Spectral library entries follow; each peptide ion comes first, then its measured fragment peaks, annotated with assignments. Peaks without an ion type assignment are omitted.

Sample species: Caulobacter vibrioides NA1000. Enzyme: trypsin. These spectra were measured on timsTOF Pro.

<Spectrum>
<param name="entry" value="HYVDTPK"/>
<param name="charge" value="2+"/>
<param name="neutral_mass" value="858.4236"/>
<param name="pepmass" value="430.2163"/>
<x>215.100 244.164 273.133 301.126 357.165 378.163 382.182 400.197 421.217 421.704 442.227 515.220 541.301 559.306 588.276 598.258 616.275 704.355 722.370</x>
<y>8 83 59 97 12 38 42 12 9 7 40 100 7 41 31 74 79 10 66</y>
<ion>"int(VD)" "y2" "a2" "b2" "b6++" "int(YVD)" "b3-H2O" "b3" "p-H2O++" "p-NH3++" "y4-H2O" "b4" "y5-H2O" "y5" "a5" "b5-H2O" "b5" "y6-H2O" "y6"</ion>
</Spectrum>
Confidence in the match: confident